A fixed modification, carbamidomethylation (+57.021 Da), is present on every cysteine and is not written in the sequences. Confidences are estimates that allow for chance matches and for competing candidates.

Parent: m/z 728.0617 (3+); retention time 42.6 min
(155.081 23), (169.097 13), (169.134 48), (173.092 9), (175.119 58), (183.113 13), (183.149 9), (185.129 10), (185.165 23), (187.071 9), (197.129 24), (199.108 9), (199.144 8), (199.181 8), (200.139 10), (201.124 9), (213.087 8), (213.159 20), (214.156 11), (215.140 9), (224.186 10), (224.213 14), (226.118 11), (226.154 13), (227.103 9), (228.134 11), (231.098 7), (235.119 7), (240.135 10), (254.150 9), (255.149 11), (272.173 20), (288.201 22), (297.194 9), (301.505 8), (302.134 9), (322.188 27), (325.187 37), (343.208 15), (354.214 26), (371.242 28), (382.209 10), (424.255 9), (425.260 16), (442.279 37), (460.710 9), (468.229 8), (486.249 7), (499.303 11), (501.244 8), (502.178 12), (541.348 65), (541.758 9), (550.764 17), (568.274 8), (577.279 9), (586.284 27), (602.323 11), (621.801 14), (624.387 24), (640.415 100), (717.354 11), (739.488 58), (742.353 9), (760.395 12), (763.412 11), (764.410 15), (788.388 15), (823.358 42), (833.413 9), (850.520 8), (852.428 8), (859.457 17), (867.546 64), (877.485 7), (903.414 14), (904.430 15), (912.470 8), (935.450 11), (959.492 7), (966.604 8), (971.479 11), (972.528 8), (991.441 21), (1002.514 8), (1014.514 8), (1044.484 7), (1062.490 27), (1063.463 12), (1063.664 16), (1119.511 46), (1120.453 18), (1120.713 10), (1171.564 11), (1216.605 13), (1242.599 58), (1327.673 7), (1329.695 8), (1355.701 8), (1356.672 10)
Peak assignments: 640.415 y6+, 541.348 y5+, 867.546 y8+, 175.119 y1+, 739.488 y7+, 1119.511 b12+, 823.358 b8+, 325.187 internal PVQ, 442.279 y4+, 371.242 y3+, 322.188 b3+, 1062.490 b11+, 354.214 y3-NH3+, 991.441 b10+, 1063.664 y10+, 502.178 internal PSSDD, 226.118 internal AGP, 185.129 b2+, 240.135 internal PAA, 382.209 internal GPVQ, 460.710 b9++, 424.255 internal PVQV, 254.150 internal GPV, 850.520 y8-NH3+, 966.604 y9+, 1044.484 b11-H2O+
Top candidate: LAHPSSDDPAAGPVQVVVAPVR
Assignment confidence: firm
Modifications: none
Monoisotopic mass: 2181.1542 Da
Backbone bonds with an ion: 15 of 21
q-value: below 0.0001
Precursor neutral mass: 2181.163 Da
Stretches of unproven order: L1-A2, P4-D8, P20-V21

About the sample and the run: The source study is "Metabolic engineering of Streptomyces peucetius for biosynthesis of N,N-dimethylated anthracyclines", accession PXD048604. The sample derives from Streptomyces peucetius subsp. caesius. The protein sample was treated with trypsin for digestion. Acquisition: HCD on Q Exactive HF.